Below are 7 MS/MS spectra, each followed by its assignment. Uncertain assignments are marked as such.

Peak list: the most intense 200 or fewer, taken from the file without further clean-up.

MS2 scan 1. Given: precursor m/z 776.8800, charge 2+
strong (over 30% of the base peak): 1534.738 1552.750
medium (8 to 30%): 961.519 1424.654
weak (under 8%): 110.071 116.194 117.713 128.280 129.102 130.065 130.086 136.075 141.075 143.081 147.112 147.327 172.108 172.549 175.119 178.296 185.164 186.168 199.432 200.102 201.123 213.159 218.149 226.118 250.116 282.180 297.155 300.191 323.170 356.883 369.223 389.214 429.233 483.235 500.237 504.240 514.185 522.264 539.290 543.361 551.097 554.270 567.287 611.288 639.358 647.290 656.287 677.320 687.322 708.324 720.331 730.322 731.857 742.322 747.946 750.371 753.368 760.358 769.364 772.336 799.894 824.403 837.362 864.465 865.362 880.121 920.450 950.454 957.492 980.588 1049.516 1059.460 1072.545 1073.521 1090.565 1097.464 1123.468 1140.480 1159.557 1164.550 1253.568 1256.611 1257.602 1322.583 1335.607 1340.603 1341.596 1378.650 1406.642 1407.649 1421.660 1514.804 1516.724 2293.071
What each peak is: 147.11 y1+, 218.15 y2+, 389.21 y4+, 504.24 y5+, 1140.48 y11+, 1253.57 y12+, 1340.60 y13+, 720.33 y14++, 213.16 b2+, 300.19 b3+, 708.32 b7+, 837.36 b8+, 950.45 b9+, 1049.52 b10+, 1164.55 b11+, 1335.61 b13+, 1406.64 b14+, 129.10 y1-H2O+, 130.09 y1-NH3+, 201.12 y2-NH3+, 1322.58 y13-H2O+, 1421.66 y14-H2O+, 282.18 b3-H2O+, 185.16 a2+, 1378.65 a14+, 1552.75 precursor+, 186.17 a2+ iso1, 1341.60 y13+ iso1, 1407.65 b14+ iso1
Match: LVSIGAEEIVDGNAK plus a calcium ion in place of two protons (+37.947 Da), site not determined
Est. probability: 40%
Next best: anything else (60%)

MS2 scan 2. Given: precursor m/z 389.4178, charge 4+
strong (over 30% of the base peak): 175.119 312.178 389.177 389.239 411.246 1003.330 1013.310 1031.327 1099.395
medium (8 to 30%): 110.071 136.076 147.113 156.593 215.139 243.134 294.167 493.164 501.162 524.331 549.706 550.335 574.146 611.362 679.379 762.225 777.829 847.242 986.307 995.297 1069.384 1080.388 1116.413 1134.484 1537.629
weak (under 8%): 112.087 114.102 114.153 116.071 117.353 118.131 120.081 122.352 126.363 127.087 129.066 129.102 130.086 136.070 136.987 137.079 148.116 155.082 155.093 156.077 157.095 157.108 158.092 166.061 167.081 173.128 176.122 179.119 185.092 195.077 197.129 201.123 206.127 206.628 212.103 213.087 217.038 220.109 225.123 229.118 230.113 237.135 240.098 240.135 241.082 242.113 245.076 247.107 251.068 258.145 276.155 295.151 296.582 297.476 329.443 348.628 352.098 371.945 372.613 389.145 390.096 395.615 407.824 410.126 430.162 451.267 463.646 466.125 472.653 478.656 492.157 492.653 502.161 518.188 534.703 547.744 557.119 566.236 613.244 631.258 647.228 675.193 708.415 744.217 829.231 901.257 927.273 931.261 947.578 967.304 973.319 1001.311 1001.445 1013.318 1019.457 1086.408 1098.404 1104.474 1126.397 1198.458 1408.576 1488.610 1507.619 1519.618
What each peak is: 175.12 y1+, 312.18 y2+, 156.59 y2++, 411.25 y3+, 206.13 y3++, 524.33 y4+, 611.36 y5+, 708.42 y6+, 1019.46 y9+, 1134.48 y10+, 847.24 b7+, 1031.33 b9+, 157.11 y1-H2O+, 158.09 y1-NH3+, 294.17 y2-H2O+, 295.15 y2-NH3+, 1001.45 y9-H2O+, 1408.58 y12-H2O+, 240.10 b2-H2O+, 241.08 b2-NH3+, 518.19 b4-H2O+, 829.23 b7-H2O+, 927.27 b8-NH3+, 1013.32 b9-H2O+, 1126.40 b10-H2O+, 230.11 a2+, 1003.33 a9+, 777.83 precursor++, 127.09 GP-CO internal, 155.08 GP internal, 167.08 PS-H2O internal, 173.13 SI-CO internal, 185.09 PS internal, 201.12 SI internal, 237.14 VH internal, 242.11 SGP internal, 110.07 imm. H, 112.09 imm. R-NH3, 136.08 imm. Y, 137.08 imm. Y iso1, 157.10 y2++ iso1, 176.12 y1+ iso1, 206.63 y3++ iso1
Match: QEYDESGPSIVHR plus a calcium ion in place of two protons (+37.947 Da), site not determined
Est. probability: 90%

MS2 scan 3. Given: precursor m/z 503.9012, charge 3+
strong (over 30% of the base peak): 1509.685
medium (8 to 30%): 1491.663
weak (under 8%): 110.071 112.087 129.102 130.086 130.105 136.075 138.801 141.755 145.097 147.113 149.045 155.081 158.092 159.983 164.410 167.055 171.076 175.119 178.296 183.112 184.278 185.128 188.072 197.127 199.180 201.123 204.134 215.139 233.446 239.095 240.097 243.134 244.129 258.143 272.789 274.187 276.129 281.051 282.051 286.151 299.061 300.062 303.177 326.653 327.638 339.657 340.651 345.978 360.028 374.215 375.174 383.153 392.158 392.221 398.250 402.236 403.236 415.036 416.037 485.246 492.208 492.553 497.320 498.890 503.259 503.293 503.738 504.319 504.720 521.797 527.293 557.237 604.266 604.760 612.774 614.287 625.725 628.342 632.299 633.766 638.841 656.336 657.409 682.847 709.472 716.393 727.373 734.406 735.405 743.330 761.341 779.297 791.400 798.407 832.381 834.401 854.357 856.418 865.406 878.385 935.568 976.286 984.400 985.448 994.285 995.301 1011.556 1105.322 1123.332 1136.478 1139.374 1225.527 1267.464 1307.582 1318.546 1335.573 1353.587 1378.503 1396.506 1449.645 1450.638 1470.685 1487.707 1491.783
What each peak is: 175.12 y1+, 303.18 y2+, 374.22 y3+, 854.36 y7+, 492.21 y8++, 1225.53 y10+, 1353.59 y11+, 398.25 b3+, 527.29 b4+, 656.34 b5+, 727.37 b6+, 856.42 b7+, 1136.48 b9+, 604.27 b10++, 1335.57 b11+, 158.09 y1-NH3+, 286.15 y2-NH3+, 604.76 y10-NH3++, 1318.55 b11-NH3+, 628.34 a5+, 1307.58 a11+, 1509.69 precursor+, 112.09 imm. R-NH3
Match: RQLEEAEEEAQR with a sodium ion in place of a proton (+21.982 Da) (unlocalised)
Est. probability: 40%
Next best: anything else (60%)

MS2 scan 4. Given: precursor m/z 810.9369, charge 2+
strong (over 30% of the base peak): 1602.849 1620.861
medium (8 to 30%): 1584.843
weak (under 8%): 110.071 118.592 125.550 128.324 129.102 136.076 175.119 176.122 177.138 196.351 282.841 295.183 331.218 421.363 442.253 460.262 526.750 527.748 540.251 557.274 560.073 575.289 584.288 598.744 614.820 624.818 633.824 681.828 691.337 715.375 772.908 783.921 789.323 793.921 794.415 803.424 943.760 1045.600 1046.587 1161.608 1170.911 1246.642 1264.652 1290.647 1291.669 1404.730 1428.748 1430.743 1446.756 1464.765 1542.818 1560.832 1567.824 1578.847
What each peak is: 175.12 y1+, 331.22 y2+, 460.26 y3+, 575.29 y4+, 1264.65 y10+, 1046.59 b9+, 1161.61 b10+, 1290.65 b11+, 1446.76 b12+, 442.25 y3-H2O+, 557.27 y4-H2O+, 1246.64 y10-H2O+, 681.83 y11-NH3++, 1428.75 b12-H2O+, 715.38 b12-NH3++, 1620.86 precursor+, 176.12 y1+ iso1
Match: LKDVLLQVDDERR and a sodium ion in place of a proton (+21.982 Da), position not fixed by the fragments
Est. probability: 40%
Next best: anything else (60%)

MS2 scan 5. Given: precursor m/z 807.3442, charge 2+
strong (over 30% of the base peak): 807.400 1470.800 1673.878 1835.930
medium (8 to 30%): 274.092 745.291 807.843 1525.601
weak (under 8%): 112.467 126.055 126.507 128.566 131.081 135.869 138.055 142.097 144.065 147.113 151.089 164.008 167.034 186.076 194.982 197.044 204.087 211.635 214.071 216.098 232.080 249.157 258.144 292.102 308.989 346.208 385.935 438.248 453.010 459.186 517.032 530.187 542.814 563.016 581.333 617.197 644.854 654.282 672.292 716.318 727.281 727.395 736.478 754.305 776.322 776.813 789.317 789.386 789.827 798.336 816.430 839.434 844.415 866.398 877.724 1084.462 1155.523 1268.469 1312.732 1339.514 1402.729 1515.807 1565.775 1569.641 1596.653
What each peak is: 147.11 y1+, 346.21 y3+, 866.40 y8+, 1084.46 y10+, 1155.52 y11+, 216.10 b2+, 459.19 b4+, 1268.47 b12+, 1339.51 b13+, 258.14 y2-NH3+, 798.34 precursor-H2O++
Match: NTDQASMPDNTAAQK with a sodium ion in place of a proton (+21.982 Da) (unlocalised)
Est. probability: 35%
Next best: anything else (65%)

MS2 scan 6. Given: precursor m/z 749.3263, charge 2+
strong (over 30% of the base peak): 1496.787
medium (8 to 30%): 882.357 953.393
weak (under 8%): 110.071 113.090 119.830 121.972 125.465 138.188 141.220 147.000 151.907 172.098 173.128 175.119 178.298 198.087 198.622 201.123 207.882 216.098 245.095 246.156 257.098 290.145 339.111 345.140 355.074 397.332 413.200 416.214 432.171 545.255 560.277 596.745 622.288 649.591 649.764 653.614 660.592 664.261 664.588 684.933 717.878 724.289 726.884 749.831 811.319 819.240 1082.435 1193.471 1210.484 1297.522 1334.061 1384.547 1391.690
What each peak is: 175.12 y1+, 290.15 y2+, 724.29 y6+, 811.32 y7+, 882.36 y8+, 953.39 y9+, 1082.44 y10+, 1210.48 y11+, 1297.52 y12+, 1384.55 y13+, 201.12 b2+, 416.21 b4+, 545.26 b5+, 1193.47 y11-NH3+, 596.75 y11-H2O++, 173.13 a2+, 345.14 SQE internal, 432.17 SSQE internal
Match: LSSQEAASS[Formyl]FGDDR
Est. probability: 80%
Next best: anything else (20%)

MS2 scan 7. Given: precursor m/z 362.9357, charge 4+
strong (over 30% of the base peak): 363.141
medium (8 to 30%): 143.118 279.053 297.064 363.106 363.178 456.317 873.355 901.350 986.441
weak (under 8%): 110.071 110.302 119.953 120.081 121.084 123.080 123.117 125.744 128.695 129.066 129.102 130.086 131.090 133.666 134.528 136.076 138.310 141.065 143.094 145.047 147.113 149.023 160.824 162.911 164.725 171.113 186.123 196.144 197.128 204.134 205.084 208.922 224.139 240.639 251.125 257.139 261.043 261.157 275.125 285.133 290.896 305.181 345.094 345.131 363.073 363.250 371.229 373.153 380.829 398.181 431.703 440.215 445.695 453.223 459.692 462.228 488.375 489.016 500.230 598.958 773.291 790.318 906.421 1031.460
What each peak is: 147.11 y1+, 204.13 y2+, 305.18 y3+, 462.23 y8++, 790.32 b6+, 459.69 b7++, 1031.46 b8+, 129.10 y1-H2O+, 130.09 y1-NH3+, 186.12 y2-H2O+, 906.42 y8-NH3+, 453.22 y8-H2O++, 224.14 b2-H2O+, 773.29 b6-NH3+, 901.35 b7-NH3+, 110.07 imm. H, 120.08 imm. F, 121.08 imm. F iso1, 131.09 y1-NH3+ iso1
Match: QLFHPEQLITGK and a calcium ion in place of two protons (+37.947 Da), position not fixed by the fragments
Est. probability: 70%
Next best: QIFHPEQLITGK + a calcium ion in place of two protons (+37.947 Da) (site open) (20%)

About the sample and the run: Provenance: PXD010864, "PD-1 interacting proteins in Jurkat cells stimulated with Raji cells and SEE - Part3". The sample under study is from Homo sapiens. Affinity purification-mass spectrometry of Twin-Strep-tagged PD-1 expressed in Jurkat T cells to define the PD-1 interactome after contact with Raji B cells, with or without PD-L1 and the superantigen SEE. Cells were lysed before or 2 and 5 min after contact, with untagged PD-1 Jurkat cells as specificity controls, in three biological replicates. The runs here are peak lists from data-dependent runs used for spectral library building. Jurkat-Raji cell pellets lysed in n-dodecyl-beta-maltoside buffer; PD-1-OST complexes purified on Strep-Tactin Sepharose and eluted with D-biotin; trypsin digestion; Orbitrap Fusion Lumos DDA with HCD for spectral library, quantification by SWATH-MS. Digestion enzyme: trypsin. MS instrument: Orbitrap Fusion Lumos. Processing: isotope clusters collapsed and converted to charge 1; other peaks left as measured.